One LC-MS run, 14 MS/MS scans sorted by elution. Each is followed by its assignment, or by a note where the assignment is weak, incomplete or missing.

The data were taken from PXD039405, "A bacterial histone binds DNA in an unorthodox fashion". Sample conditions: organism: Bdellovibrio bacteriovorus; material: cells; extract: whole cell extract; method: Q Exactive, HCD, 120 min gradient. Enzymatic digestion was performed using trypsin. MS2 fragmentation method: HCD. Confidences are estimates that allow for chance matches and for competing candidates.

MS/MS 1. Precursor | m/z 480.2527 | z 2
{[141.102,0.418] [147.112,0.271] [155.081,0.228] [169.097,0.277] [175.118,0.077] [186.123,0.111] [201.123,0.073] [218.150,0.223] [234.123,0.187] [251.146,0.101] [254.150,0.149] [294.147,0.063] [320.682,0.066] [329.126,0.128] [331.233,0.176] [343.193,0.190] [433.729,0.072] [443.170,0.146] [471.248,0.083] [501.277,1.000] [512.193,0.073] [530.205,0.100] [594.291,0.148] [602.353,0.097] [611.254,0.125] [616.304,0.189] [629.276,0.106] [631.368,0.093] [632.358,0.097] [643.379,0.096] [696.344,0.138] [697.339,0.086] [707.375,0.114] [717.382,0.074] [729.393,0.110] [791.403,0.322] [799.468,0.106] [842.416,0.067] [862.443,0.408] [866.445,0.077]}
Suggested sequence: PAC(cam)NSVLAK (high)
Assignments: y1 = 147.11, y2 = 218.15, y3 = 331.23, y7 = 791.40, y8 = 862.44, b2 = 169.10, b3 = 329.13, b4 = 443.17, b5 = 530.21, b6 = 629.28, y2-NH3 = 201.12, b5-H2O = 512.19, b6-H2O = 611.25, a2 = 141.10, precursor-H2O²⁺ = 471.25

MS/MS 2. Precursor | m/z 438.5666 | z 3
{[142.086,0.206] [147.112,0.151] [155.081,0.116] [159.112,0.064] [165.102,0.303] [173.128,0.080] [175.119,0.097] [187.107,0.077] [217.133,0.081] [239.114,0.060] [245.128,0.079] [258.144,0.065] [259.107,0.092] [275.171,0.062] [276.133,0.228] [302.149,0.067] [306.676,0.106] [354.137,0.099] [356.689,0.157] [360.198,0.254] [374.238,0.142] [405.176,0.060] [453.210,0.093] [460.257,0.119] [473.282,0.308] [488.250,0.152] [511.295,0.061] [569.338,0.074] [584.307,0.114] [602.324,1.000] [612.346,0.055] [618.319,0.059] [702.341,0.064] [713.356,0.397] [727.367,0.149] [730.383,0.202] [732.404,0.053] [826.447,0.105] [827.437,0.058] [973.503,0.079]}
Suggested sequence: K(cm)GPFVDTHVQK (medium)
Assignments: y1 = 147.11, y2 = 275.17, y3 = 374.24, y4 = 511.30, y5 = 612.35, y5²⁺ = 306.68, y6 = 727.37, y7 = 826.45, y8 = 973.50, b4 = 488.25, b6 = 702.34, y2-NH3 = 258.14, a1 = 159.11, a4 = 460.26, int. GPF = 302.15, int. DTH = 354.14, int. VDTH = 453.21

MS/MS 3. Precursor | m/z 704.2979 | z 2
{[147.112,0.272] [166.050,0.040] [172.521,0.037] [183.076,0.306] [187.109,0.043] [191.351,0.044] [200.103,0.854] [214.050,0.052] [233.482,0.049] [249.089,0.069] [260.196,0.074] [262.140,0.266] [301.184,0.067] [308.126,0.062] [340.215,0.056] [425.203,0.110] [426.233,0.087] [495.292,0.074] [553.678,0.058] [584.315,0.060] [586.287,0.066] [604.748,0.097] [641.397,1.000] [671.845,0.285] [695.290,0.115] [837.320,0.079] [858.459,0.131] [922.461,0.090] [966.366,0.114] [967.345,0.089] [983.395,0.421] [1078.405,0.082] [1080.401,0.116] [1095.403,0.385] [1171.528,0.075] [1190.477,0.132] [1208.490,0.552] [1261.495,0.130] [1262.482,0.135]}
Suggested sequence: AQIEETSSDYDK plus a sodium ion in place of a proton (+21.982 Da), site not determined (fairly high)
Assignments: y1 = 147.11, y2 = 262.14, y3 = 425.20, y7 = 837.32, y8 = 966.37, y9 = 1095.40, y10 = 1208.49, y10²⁺ = 604.75, b2 = 200.10, b9 = 983.40, b11 = 1261.50, y10-H2O = 1190.48, b2-NH3 = 183.08, precursor-H2O²⁺ = 695.29

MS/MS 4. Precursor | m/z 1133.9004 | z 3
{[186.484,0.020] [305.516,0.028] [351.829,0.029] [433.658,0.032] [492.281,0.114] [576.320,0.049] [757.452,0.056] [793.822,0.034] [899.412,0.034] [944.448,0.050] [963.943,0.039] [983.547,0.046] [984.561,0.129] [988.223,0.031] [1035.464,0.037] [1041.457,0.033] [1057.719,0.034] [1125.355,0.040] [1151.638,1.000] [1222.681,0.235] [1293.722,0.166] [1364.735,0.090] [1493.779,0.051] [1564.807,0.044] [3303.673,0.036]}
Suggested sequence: AAGTTTESETKPAGAATEGTAEAAAPAPEATVTPIR as its M+3 isotope (low)
Assignments: y7 = 757.45, y9 = 983.55, y9²⁺ = 492.28, y11 = 1151.64, y11²⁺ = 576.32, y12 = 1222.68, y13 = 1293.72, y14 = 1364.74, y15 = 1493.78, y16 = 1564.81

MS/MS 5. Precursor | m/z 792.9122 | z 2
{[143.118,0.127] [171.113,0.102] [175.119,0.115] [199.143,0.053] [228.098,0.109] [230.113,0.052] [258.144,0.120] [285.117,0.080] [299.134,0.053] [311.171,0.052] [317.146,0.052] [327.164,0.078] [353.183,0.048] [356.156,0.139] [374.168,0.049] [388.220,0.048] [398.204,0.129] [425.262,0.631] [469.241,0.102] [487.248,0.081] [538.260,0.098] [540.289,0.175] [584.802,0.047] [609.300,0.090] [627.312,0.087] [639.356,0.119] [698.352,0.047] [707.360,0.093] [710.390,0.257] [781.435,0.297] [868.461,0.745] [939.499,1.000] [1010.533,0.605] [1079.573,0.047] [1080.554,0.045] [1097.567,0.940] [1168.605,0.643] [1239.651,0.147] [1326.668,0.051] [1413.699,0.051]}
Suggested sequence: GLSSAASAASAAVDHIR as its M+1 isotope (high)
Assignments: y1 = 175.12, y3 = 425.26, y4 = 540.29, y5 = 639.36, y6 = 710.39, y7 = 781.44, y8 = 868.46, y9 = 939.50, y10 = 1010.53, y11 = 1097.57, y12 = 1168.61, y12²⁺ = 584.80, y13 = 1239.65, y14 = 1326.67, y15 = 1413.70, y15²⁺ = 707.36, b2 = 171.11, b3 = 258.14, b6 = 487.25, y11-H2O = 1079.57, y11-NH3 = 1080.55, b4-H2O = 327.16, b5-H2O = 398.20, b6-H2O = 469.24, b8-H2O = 627.31, b9-H2O = 698.35, a2 = 143.12, int. SAA = 230.11, int. SSAA = 317.15

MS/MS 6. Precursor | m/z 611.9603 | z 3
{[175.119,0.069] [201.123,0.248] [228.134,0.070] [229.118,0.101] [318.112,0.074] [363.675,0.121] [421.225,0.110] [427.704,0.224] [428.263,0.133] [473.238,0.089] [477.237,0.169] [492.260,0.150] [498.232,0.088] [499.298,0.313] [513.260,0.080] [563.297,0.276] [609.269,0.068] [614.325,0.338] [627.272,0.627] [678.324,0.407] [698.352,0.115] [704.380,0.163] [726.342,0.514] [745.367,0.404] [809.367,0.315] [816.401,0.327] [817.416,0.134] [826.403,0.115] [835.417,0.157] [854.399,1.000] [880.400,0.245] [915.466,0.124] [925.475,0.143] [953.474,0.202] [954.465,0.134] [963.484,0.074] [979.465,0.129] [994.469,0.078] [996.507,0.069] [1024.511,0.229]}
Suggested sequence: RPDEEVQVAMDAAVM(ox)R as its M+1 isotope (high)
Assignments: y1 = 175.12, y3 = 421.23, y4 = 492.26, y5 = 563.30, y6 = 678.32, y7 = 809.37, y8 = 880.40, y9 = 979.47, b4 = 498.23, b5 = 627.27, b6 = 726.34, b6²⁺ = 363.68, b7 = 854.40, b7²⁺ = 427.70, b8 = 953.47, b8²⁺ = 477.24, b9 = 1024.51, y4-CH4SO = 428.26, y5-CH4SO = 499.30, y6-CH4SO = 614.33, y7-CH4SO = 745.37, y8-CH4SO = 816.40, b5-H2O = 609.27, a6 = 698.35, a7 = 826.40, a8 = 925.48, a9 = 996.51, int. EV-CO = 201.12, int. VQ = 228.13, int. EV = 229.12, int. AMD = 318.11

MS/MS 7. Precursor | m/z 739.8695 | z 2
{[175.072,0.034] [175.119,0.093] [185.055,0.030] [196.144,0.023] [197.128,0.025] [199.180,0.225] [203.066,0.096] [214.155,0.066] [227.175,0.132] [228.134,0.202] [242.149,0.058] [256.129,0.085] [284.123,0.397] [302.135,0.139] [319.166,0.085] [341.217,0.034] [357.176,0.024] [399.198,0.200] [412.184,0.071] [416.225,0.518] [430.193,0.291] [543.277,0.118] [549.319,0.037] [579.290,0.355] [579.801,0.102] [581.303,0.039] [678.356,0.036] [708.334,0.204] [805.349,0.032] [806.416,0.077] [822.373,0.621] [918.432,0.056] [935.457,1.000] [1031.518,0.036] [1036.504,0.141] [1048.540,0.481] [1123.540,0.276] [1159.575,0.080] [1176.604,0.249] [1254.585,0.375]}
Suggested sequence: DSVQILNEYPGSR as its M+1 isotope (high)
Assignments: y1 = 175.12, y4 = 416.23, y5 = 579.29, y6 = 708.33, y7 = 822.37, y8 = 935.46, y9 = 1048.54, y10 = 1176.60, b2 = 203.07, b3 = 302.14, b4 = 430.19, b5 = 543.28, y4-NH3 = 399.20, y7-NH3 = 805.35, y8-NH3 = 918.43, y9-NH3 = 1031.52, y10-H2O²⁺ = 579.80, b2-H2O = 185.06, b3-H2O = 284.12, b4-H2O = 412.18, a2 = 175.07, int. IL-CO = 199.18, int. QI-CO = 214.16, int. IL = 227.18, int. VQ = 228.13, int. QI = 242.15, int. VQI = 341.22, int. LNE = 357.18

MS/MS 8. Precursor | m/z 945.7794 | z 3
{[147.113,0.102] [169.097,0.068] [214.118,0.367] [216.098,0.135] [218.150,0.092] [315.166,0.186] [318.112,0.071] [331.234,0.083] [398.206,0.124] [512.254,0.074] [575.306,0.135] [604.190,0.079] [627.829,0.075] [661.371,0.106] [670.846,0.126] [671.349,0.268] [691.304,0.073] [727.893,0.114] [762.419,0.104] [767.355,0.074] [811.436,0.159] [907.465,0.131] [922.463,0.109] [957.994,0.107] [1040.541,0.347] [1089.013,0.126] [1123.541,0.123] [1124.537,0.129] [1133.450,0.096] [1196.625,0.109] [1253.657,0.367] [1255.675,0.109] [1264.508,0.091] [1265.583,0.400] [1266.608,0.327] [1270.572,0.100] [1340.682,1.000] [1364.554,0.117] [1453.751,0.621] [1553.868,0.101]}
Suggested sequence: VNTTNEM(ox)DTEMVISGGVTQHVEDLAK as its M+1 isotope (medium); VNTTNEMDTEM(ox)VISGGVTQHVEDLAK as its M+1 isotope (very low)
These differ only in where the modification sits.
Assignments for the first candidate: y1 = 147.11, y2 = 218.15, y3 = 331.23, y5 = 575.31, y7 = 811.44, y9 = 1040.54, y11 = 1196.63, y12 = 1253.66, y13 = 1340.68, y13²⁺ = 670.85, y14 = 1453.75, b2 = 214.12, b3 = 315.17, y8-NH3 = 922.46, b4-H2O = 398.21, b5-H2O = 512.25, b10-H2O = 1133.45, b12-NH3 = 1364.55, int. NT = 216.10, y13²⁺ M+1 = 671.35

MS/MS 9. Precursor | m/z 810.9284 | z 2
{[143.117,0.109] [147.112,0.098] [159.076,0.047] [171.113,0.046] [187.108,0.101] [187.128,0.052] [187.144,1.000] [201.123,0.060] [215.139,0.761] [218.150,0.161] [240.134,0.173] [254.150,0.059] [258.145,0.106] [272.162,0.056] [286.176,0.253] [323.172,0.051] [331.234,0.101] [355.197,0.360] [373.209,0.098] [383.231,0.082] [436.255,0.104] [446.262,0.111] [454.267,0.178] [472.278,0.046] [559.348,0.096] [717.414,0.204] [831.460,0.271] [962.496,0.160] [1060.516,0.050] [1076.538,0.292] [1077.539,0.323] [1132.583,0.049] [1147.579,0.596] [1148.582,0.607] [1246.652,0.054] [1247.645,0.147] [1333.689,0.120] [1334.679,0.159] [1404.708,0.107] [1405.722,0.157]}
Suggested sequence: TLASVANMNSALDIAK as its M+2 isotope (high)
Assignments: y1 = 147.11, y2 = 218.15, y3 = 331.23, y4 = 446.26, y5 = 559.35, y7 = 717.41, y8 = 831.46, y9 = 962.50, y10 = 1076.54, y11 = 1147.58, y12 = 1246.65, y13 = 1333.69, y14 = 1404.71, b2 = 215.14, b3 = 286.18, b4 = 373.21, b5 = 472.28, b11 = 1060.52, y2-NH3 = 201.12, b4-H2O = 355.20, b5-H2O = 454.27, a2 = 187.14, int. VA-CO = 143.12, int. AS = 159.08, int. VA = 171.11, int. SV = 187.11, int. ASV-H2O = 240.13, int. LAS-H2O = 254.15, int. ASV = 258.15, int. LAS = 272.16, y10 M+1 = 1077.54, y11 M+1 = 1148.58, y12 M+1 = 1247.65, y14 M+1 = 1405.72

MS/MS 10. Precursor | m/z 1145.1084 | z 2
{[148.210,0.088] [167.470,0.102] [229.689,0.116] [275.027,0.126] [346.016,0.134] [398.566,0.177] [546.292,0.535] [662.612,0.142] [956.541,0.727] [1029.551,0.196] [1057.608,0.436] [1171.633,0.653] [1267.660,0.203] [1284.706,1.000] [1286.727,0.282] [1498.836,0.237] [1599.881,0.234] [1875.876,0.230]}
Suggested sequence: GTVSSEQTTILNTPTLVNDGIK as its M+1 isotope (fairly high)
Assignments: y5 = 546.29, y9 = 956.54, y10 = 1057.61, y11 = 1171.63, y12 = 1284.71, y14 = 1498.84, y15 = 1599.88

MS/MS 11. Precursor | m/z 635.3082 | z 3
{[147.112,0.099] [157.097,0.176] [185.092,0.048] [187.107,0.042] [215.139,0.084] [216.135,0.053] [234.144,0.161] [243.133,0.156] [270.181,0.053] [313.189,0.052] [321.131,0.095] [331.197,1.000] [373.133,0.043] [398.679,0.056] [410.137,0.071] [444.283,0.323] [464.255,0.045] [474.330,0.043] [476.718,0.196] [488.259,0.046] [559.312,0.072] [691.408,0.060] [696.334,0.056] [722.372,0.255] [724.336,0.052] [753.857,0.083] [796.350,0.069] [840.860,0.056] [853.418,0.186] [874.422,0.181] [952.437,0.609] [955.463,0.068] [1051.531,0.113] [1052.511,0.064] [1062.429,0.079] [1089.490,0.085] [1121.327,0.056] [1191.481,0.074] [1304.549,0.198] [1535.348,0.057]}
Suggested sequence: GVLETAMLDVMYDIPSK with a sodium ion in place of a proton (+21.982 Da) (unlocalised) (fairly high)
Assignments: y1 = 147.11, y2 = 234.14, y3 = 331.20, y4 = 444.28, y5 = 559.31, y6 = 722.37, y7 = 853.42, y9 = 1089.49, y15²⁺ = 874.42, b2 = 157.10, b3 = 270.18, b9 = 952.44, b10 = 1051.53, y2-H2O = 216.14, y3-H2O = 313.19, int. PS = 185.09, int. LE-CO = 215.14, int. LE = 243.13, int. MYD = 410.14

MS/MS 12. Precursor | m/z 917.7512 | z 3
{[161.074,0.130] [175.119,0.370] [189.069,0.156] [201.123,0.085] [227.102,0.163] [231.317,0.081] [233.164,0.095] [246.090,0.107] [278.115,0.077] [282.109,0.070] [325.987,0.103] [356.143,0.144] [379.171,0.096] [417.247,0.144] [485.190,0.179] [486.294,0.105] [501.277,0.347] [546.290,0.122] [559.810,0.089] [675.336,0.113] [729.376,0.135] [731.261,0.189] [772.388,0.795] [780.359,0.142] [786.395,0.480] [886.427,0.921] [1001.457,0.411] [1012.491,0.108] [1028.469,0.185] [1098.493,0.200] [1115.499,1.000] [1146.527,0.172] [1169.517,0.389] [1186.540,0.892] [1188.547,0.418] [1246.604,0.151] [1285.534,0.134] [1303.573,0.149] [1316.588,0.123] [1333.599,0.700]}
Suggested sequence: GMSPEEEMDLLALFANDNPEELER as its M+2 isotope (high)
Assignments: y1 = 175.12, y3 = 417.25, y4 = 546.29, y5 = 675.34, y6 = 772.39, y7 = 886.43, y8 = 1001.46, y9 = 1115.50, y10 = 1186.54, y11 = 1333.60, b2 = 189.07, b12 = 1303.57, y10-NH3 = 1169.52, y11-NH3 = 1316.59, b12-H2O = 1285.53, a2 = 161.07, int. PE = 227.10, int. PEEE = 485.19, int. PEEEMD = 731.26

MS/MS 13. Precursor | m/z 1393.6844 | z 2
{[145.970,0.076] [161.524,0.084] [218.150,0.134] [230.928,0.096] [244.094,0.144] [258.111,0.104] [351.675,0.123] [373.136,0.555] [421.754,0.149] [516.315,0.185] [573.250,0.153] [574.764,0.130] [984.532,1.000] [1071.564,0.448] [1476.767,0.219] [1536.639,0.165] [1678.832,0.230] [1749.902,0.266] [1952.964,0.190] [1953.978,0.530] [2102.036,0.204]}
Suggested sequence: DQEVTLFGFASDGSFLSPEELAVQAK as its M+1 isotope (fairly high)
Assignments: y2 = 218.15, y5 = 516.32, y9 = 984.53, y10 = 1071.56, y19 = 1952.96, b2 = 244.09, b3 = 373.14, b5 = 573.25, int. QE = 258.11, y19 M+1 = 1953.98

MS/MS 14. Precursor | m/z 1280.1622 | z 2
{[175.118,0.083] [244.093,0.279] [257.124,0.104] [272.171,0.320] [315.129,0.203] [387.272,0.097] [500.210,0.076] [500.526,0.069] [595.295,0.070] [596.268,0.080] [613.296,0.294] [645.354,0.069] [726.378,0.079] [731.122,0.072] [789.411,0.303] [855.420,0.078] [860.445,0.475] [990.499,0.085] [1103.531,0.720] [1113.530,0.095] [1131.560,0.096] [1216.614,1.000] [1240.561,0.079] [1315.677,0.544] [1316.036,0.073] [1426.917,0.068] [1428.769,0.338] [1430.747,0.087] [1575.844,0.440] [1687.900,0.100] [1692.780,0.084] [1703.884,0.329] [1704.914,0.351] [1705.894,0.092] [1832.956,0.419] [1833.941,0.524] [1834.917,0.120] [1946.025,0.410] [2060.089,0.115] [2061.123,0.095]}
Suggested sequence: DQAGQILEQFLVLNEAGSEELVR as its M+1 isotope (high)
Assignments: y1 = 175.12, y3 = 387.27, y5 = 645.35, y7 = 789.41, y8 = 860.45, y10 = 1103.53, y11 = 1216.61, y12 = 1315.68, y13 = 1428.77, y14 = 1575.84, y15 = 1703.88, y16 = 1832.96, y17 = 1946.03, b2 = 244.09, b3 = 315.13, b5 = 500.21, b6 = 613.30, b7 = 726.38, b8 = 855.42, b6-NH3 = 596.27, b10-NH3 = 1113.53, int. QAG = 257.12